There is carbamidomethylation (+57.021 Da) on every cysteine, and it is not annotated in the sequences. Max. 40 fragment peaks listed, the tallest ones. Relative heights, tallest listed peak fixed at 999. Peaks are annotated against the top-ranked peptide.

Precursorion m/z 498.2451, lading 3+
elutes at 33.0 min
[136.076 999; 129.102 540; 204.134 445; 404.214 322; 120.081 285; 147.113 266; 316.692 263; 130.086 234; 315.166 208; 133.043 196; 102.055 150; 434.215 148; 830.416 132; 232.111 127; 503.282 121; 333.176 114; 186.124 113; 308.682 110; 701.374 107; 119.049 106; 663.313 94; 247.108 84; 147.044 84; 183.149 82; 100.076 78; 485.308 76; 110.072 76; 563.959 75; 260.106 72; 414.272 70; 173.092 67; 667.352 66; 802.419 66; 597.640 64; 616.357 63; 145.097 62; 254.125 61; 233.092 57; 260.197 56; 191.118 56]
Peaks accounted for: y1 +K 147.11, y2 +G 204.13, y3 +E 333.18, y4 +A 404.21, y5 +V 503.28, y6 +C 663.31, b3 +YNR 434.22, b6 +PLG 701.37, b7 +E 830.42, y1-18 129.10, y1-17 130.09, y2-18 186.12, y3-18 315.17, b2-18 260.11, a7 802.42, imm. E 102.06, imm. C(cam) 133.04, imm. Y 136.08
Peptide: YNRPLGECVAEGK [firm]
Mods: only the fixed ones
Formula: C63H101N19O21S
Theoretical neutral mass: 1491.7140 Da
Mass error: -0.4 ppm
Cleavages seen: 8 of 12
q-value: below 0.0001
From protein: Receptor tyrosine-protein kinase erbB-3 (Erbb3, Q61526)
Species: Mus musculus
Order taken from the database: Y1-R3, P4-G6

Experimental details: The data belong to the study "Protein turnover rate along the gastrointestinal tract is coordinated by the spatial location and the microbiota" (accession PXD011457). organism=Mus musculus. Sample details: fraction: SAX fraction pH 11. The protein sample was treated with trypsin for digestion. Fragmentation: HCD.